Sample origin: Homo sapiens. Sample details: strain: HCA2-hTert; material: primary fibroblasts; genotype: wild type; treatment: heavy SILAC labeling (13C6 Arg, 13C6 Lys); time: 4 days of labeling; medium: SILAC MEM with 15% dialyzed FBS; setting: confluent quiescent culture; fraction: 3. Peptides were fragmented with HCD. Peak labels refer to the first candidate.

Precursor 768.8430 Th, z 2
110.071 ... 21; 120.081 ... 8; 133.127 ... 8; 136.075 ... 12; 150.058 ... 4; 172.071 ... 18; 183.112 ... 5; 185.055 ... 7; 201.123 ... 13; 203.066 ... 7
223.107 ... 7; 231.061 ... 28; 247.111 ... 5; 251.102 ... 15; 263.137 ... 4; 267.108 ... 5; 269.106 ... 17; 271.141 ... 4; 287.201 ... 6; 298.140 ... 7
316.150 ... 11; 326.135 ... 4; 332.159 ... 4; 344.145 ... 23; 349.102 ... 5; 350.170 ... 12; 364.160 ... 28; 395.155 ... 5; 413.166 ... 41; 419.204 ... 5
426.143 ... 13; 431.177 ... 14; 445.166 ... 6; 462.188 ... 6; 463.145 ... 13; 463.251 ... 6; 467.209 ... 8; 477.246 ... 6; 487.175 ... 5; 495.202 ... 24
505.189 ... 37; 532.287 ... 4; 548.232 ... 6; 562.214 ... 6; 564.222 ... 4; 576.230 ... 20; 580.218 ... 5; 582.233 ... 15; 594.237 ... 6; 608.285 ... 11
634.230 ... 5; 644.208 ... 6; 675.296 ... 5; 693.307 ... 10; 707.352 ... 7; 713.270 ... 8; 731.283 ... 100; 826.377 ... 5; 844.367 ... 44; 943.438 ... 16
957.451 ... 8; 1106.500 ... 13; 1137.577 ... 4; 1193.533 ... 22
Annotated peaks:
y1	150.058
y4	505.189
y5	634.230
y6	731.283
y7	844.367
y8	943.438
y9	1106.500
y10	1193.533
b2	231.061
b3	344.145
b4	431.177
b5	594.237
b6	693.307
y4-H2O	487.175
y6-H2O	713.270
b3-H2O	326.135
b4-H2O	413.166
b5-H2O	576.230
b6-H2O	675.296
a2	203.066
a3	316.150
internal IS-H2O	183.112
internal IS	201.123
internal SY-CO	223.107
internal SY	251.102
internal YV	263.137
internal EH	267.108
internal HM	269.106
internal SYV-H2O	332.159
internal SYV	350.170
internal PEH	364.160
internal ISYV	463.251
internal LPEH	477.246
internal PEHM	495.202
internal PEHMS	582.233
H immonium	110.071
Y immonium	136.075
Proposed sequence: DDISYVLPEHMSM (confidence 99%)
Modified residues: none | Chemical formula: C66H101N15O23S2 | Intensity explained: 77% | Bonds covered: 9 of 12 | Source protein: ATP-citrate synthase (ACLY, P53396) | Protein's organism: Homo sapiens